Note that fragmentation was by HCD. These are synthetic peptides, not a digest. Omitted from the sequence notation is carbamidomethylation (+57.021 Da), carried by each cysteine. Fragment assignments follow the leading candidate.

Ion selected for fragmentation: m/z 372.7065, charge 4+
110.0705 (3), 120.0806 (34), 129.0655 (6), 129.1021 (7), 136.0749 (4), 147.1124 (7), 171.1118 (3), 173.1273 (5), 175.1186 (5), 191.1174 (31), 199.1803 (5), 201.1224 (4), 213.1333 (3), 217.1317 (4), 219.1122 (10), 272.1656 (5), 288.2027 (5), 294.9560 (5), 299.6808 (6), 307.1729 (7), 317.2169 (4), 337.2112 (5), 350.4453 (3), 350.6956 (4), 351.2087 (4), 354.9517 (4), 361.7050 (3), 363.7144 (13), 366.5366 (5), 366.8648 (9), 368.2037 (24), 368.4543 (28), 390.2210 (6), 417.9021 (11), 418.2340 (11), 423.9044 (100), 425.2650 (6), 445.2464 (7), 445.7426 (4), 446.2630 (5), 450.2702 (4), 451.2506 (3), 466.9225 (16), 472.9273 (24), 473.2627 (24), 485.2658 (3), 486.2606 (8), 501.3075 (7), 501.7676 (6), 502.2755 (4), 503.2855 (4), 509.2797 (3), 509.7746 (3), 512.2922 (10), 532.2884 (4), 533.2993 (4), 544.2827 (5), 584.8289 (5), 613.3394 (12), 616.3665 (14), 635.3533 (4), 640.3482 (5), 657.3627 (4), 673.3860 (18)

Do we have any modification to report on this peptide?
No, nothing to report.

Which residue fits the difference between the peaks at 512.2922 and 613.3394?
The spacing of 101.0472 matches threonine (T), whose residue mass is 101.0477.

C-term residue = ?
Arginine, written R.

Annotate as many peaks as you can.
y1 175.1186
y2 288.2027
y3 425.2650
y3 2+ 213.1333
y4 512.2922
y5 613.3394
y5 2+ 307.1729
y6 2+ 363.7144
y10 2+ 584.8289
y10 3+ 390.2210
y11 2+ 635.3533
y11 3+ 423.9044
y12 3+ 472.9273
b2 219.1122
a2 191.1174
p-H2O 4+ 368.2037
imm H 110.0705
imm F 120.0806
p-H2O 4+ iso1 368.4543
y12 3+ iso1 473.2627

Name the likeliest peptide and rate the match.
AFTQRSALTSHLR
ID confidence: 99%